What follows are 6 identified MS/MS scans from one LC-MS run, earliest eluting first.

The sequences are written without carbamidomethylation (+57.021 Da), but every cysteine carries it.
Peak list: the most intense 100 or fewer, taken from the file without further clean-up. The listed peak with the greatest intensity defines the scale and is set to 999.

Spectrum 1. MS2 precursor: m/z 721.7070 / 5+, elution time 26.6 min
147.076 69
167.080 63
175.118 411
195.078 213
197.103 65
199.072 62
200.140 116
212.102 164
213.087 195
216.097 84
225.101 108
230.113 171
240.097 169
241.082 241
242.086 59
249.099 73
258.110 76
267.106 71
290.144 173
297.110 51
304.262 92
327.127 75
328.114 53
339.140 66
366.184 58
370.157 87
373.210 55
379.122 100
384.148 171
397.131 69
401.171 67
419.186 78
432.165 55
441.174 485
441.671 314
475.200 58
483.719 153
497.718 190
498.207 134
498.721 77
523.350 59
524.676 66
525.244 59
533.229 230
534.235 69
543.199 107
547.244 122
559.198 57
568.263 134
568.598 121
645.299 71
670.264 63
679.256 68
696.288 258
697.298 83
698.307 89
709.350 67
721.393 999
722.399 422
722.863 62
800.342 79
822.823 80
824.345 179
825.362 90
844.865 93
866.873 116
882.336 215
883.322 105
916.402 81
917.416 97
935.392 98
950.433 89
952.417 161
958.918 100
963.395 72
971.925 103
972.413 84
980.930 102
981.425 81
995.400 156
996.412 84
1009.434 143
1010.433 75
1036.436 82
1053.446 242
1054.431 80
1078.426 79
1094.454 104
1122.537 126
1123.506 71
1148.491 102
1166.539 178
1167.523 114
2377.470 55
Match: QESSESHNIVITEHEVAQDDHLTQQYNEDR + an iron(III) ion in place of three protons (+52.911 Da) (site open)
Conf.: 90%
Lower-ranked matches: none
Peak labels:
175.118 → y1
290.144 → y2
419.186 → y3
533.229 → y4
696.288 → y5
824.345 → y6
952.417 → y7
1053.446 → y8
1166.539 → y9
866.873 → y14^2
916.402 → y15^2
980.930 → y16^2
258.110 → b2
432.165 → b4
822.823 → b14^2
972.413 → b17^2
1036.436 → b18^2
401.171 → y3-H2O
679.256 → y5-NH3
935.392 → y7-NH3
971.925 → y16-H2O^2
240.097 → b2-H2O
241.082 → b2-NH3
327.127 → b3-H2O
328.114 → b3-NH3
963.395 → b17-H2O^2
230.113 → a2
339.140 → internal SHN
242.086 → b2-NH3 13C
534.235 → y4 13C
981.425 → y16^2 13C

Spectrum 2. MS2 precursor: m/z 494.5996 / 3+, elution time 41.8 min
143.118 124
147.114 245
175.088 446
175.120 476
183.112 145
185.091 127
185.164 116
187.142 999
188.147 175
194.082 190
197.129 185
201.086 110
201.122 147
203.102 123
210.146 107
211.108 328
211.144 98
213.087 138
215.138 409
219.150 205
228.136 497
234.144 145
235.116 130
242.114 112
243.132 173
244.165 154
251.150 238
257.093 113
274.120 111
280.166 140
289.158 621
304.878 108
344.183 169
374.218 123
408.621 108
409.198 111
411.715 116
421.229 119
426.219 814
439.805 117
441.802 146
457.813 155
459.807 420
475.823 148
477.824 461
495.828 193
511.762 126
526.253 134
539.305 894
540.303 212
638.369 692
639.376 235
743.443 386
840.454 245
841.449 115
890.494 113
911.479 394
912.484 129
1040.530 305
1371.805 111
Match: VQTLEAW(ox)VIHGGR
Conf.: 90%
Lower-ranked matches: none
Bonds covered: 9 of 12; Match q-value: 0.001
Peak labels:
175.120 → y1
289.158 → y3
426.219 → y4
539.305 → y5
638.369 → y6
840.454 → y7
911.479 → y8
1040.530 → y9
228.136 → b2
409.198 → y4-NH3
511.762 → y9-H2O^2
211.108 → b2-NH3
187.142 → internal TL-CO
197.129 → internal TL-H2O
201.086 → internal EA
215.138 → internal TL
243.132 → internal LE
251.150 → internal IH
274.120 → internal AW(ox)
344.183 → internal TLE
188.147 → internal TL-CO 13C
639.376 → y6 13C
912.484 → y8 13C

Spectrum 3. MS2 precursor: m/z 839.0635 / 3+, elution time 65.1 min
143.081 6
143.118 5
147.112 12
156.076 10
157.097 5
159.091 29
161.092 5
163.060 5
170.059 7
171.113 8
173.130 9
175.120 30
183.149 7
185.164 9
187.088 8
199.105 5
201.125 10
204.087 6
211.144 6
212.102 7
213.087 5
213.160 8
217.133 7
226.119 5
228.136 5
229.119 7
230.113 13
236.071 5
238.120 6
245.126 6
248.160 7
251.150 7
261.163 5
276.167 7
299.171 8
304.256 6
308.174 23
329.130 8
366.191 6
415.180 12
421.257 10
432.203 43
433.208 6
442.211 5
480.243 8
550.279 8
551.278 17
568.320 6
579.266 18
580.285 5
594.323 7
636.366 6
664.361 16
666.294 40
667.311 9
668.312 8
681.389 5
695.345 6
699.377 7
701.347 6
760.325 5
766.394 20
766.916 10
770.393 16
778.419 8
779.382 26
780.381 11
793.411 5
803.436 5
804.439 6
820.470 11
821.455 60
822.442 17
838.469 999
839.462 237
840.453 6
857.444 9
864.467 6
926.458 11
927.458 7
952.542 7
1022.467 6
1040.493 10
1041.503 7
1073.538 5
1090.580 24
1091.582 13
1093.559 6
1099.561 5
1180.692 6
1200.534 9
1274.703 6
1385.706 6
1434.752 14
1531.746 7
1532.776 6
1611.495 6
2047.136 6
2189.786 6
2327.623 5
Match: AVHLFMASLETNCNFISFPCR via the M+1 peak
Conf.: 95%
Lower-ranked matches: none
Bonds covered: 16 of 20; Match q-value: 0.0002
Peak labels:
175.120 → y1
432.203 → y3
579.266 → y4
666.294 → y5
779.382 → y6
926.458 → y7
1040.493 → y8
1200.534 → y9
171.113 → b2
308.174 → b3
421.257 → b4
568.320 → b5
699.377 → b6
770.393 → b7
857.444 → b8
1099.561 → b10
550.279 → b10^2
415.180 → y3-NH3
143.118 → a2
433.208 → y3 13C
780.381 → y6 13C
927.458 → y7 13C
1041.503 → y8 13C

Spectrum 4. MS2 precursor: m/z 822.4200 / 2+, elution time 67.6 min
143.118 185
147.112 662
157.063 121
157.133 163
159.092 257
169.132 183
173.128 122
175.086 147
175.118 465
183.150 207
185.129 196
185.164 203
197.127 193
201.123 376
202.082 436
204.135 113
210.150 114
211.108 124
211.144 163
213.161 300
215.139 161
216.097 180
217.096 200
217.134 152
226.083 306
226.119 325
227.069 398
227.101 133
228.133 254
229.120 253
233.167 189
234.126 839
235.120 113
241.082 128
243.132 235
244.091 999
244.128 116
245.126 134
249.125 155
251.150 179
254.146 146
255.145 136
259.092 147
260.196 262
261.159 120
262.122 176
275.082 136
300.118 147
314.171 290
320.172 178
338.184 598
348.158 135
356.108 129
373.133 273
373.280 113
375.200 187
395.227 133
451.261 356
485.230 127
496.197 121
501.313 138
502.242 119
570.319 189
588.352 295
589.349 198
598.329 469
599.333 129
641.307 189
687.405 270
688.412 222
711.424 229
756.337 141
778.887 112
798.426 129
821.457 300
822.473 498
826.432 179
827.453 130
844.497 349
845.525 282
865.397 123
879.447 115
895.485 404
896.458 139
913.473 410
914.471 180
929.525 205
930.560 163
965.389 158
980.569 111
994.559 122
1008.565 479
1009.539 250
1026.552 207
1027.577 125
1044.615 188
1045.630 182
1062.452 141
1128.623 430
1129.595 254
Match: SIHLFIDSLLNEEN
Conf.: 99%
Lower-ranked matches: none
Bonds covered: 10 of 13; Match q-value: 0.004; Specificity: one end was not made by the enzyme
Peak labels:
778.887 → y13^2
201.123 → b2
338.184 → b3
451.261 → b4
598.329 → b5
711.424 → b6
826.432 → b7
913.473 → b8
1026.552 → b9
570.319 → b10^2
244.091 → y2-H2O
373.133 → y3-H2O
320.172 → b3-H2O
895.485 → b8-H2O
1008.565 → b9-H2O
173.128 → a2
599.333 → b5 13C
914.471 → b8 13C

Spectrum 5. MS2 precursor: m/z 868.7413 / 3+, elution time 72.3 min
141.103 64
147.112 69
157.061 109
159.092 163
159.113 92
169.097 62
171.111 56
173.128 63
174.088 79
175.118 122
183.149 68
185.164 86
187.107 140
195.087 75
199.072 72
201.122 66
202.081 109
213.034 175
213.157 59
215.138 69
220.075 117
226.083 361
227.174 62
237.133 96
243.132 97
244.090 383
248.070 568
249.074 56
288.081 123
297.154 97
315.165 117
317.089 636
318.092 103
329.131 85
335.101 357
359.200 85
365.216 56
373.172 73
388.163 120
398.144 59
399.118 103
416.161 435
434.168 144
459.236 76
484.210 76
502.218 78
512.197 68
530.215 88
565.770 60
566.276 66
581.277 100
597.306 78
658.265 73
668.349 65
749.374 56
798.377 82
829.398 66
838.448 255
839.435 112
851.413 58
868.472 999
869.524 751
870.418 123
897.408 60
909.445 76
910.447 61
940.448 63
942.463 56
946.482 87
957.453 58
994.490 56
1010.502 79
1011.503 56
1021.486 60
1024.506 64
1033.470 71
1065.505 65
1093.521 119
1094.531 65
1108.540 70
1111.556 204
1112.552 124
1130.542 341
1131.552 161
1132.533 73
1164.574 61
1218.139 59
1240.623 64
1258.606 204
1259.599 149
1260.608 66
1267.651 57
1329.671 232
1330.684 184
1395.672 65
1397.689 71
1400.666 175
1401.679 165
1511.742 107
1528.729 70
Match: SCSVIEDDGLQAAFTTAHELGHVF
Conf.: 99%
Lower-ranked matches: none
Bonds covered: 11 of 23; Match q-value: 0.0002; Specificity: one end was not made by the enzyme
Peak labels:
459.236 → y4
909.445 → y8
1010.502 → y9
1111.556 → y10
1258.606 → y11
1329.671 → y12
1400.666 → y13
1528.729 → y14
248.070 → b2
335.101 → b3
434.168 → b4
1093.521 → y10-H2O
1240.623 → y11-H2O
1511.742 → y14-NH3
317.089 → b3-H2O
416.161 → b4-H2O
220.075 → a2
288.081 → internal DDG
249.074 → b2 13C
318.092 → b3-H2O 13C
910.447 → y8 13C
1011.503 → y9 13C
1094.531 → y10-H2O 13C
1112.552 → y10 13C
1259.599 → y11 13C
1260.608 → y11 13C2
1330.684 → y12 13C
1401.679 → y13 13C

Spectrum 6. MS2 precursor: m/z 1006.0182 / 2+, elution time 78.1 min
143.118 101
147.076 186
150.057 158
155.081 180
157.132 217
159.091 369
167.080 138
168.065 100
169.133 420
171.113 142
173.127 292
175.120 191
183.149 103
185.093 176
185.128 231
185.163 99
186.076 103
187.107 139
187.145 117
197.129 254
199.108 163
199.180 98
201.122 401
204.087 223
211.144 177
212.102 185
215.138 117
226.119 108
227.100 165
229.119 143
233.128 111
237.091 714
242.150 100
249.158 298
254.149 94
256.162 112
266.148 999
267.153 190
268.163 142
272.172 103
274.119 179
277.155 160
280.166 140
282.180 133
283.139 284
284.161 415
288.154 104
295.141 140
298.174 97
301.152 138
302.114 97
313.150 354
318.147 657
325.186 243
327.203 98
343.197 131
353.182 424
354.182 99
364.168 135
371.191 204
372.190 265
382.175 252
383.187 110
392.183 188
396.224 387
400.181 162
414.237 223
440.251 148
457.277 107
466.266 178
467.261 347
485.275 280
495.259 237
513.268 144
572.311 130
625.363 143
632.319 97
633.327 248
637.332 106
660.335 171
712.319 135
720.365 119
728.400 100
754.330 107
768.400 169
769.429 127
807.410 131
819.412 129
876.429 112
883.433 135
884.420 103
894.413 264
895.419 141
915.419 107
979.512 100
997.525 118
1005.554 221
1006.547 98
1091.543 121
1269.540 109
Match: ALASAAPSQSIFFSPVSISM
Conf.: 99%
Lower-ranked matches: none
Bonds covered: 10 of 19; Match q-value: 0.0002; Specificity: one end was not made by the enzyme
Peak labels:
150.057 → y1
237.091 → y2
633.327 → y6
720.365 → y7
185.128 → b2
256.162 → b3
343.197 → b4
414.237 → b5
485.275 → b6
997.525 → b11
325.186 → b4-H2O
396.224 → b5-H2O
467.261 → b6-H2O
979.512 → b11-H2O
157.132 → a2
457.277 → a6

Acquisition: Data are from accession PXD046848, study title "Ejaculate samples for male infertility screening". Biological source: Homo sapiens. The study compares the proteome of whole ejaculate with the proteomes of seminal plasma and spermatozoa separated from the same ejaculate. The aim is to judge whether ejaculate can serve as a simple specimen for protein markers of male fertility. Semen came from three healthy normozoospermic fertile donors; each fraction was measured by label-free shotgun proteomics with technical replicate injections. Sample conditions: material: seminal plasma; clinical group: healthy normozoospermic fertile. Cleavage enzyme: trypsin. MS instrument: Q Exactive HF.